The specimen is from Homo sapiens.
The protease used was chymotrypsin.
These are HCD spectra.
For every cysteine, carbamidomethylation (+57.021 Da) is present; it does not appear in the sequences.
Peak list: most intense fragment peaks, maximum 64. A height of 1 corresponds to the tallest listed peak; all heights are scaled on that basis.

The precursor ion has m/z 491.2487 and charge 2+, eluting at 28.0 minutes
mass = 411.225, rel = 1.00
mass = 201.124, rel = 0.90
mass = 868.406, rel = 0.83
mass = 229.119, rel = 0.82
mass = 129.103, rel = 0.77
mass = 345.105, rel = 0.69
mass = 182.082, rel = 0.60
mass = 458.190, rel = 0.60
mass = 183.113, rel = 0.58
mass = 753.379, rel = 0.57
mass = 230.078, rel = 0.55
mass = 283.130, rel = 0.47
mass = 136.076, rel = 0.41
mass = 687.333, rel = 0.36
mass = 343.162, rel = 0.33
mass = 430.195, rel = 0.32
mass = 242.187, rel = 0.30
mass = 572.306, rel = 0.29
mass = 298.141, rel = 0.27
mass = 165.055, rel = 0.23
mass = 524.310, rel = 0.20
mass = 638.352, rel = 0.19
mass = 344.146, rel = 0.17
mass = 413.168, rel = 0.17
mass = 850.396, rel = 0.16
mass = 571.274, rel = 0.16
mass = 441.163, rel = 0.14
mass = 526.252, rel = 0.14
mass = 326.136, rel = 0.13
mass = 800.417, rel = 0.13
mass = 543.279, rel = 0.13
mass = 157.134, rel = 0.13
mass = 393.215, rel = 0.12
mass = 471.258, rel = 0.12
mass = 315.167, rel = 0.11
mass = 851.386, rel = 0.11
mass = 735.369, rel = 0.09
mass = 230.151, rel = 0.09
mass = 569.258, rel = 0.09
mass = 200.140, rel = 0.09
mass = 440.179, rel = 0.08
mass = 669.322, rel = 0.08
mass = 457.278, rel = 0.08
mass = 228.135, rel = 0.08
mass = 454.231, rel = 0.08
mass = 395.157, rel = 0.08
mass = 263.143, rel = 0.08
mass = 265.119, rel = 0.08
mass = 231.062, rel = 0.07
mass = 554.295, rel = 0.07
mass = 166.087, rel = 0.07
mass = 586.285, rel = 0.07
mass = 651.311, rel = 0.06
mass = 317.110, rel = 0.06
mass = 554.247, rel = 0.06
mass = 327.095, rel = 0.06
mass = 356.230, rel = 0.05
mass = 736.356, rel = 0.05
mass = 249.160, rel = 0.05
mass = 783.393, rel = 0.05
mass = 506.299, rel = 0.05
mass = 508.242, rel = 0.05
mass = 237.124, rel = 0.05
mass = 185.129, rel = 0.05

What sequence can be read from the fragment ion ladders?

Since the precursor at m/z 491.2487 has charge 2+, its neutral mass is 980.483 Da.

With water plus a proton (19.018) as the starting point, the y ladder from the C-terminus reads:
y1 182.082: +163.064 = Y
y2 283.130: +101.048 = T
y3 411.225: +128.095 = K
y4 524.310: +113.085 = L/I
y5 638.352: +114.042 = N
y6 753.379: +115.027 = D
y7 868.406: +115.027 = D
Delta mass, final y ion to intact peptide (MH+): 113.08 = L/I

With a proton (1.007) as the starting point, the b ladder from the N-terminus reads:
b2 229.119: +228.112 = maybe D + L/I, or E + V, or M + P; order not shown
b3 344.146: +115.027 = D
b4 458.190: +114.044 = N
b5 571.274: +113.084 = L/I
b7 800.417: +229.143 = maybe K + T; order not shown
The gap from the last b ion to the whole peptide (MH+, less water) is 163.06, which corresponds to Y

Calculated mass 980.481 Da; matched peptide LDDNIKTY. Caveat: nothing in these steps tells L from I.

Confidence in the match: almost certain
Labelled peaks: 411.225 y3; 201.124 a2; 868.406 y7; 229.119 b2; 345.105 internal DDN; 182.082 y1; 458.190 b4; 753.379 y6; 230.078 internal DN; 283.130 y2; 136.076 Y immonium; 343.162 internal DNI; 430.195 a4; 242.187 internal IK; 524.310 y4; 638.352 y5; 344.146 b3; 850.396 y7-H2O; 571.274 b5; 441.163 b4-NH3; 326.136 b3-H2O; 800.417 b7; 543.279 a5; 393.215 y3-H2O; 471.258 internal DNIK; 851.386 y7-NH3; 735.369 y6-H2O; 230.151 internal KT; 200.140 internal NI-CO; 440.179 b4-H2O; 457.278 internal NIKT; 228.135 internal NI; 265.119 y2-H2O; 231.062 internal DD; 554.247 b5-NH3; 356.230 internal NIK; 736.356 y6-NH3; 783.393 b7-NH3; 506.299 y4-H2O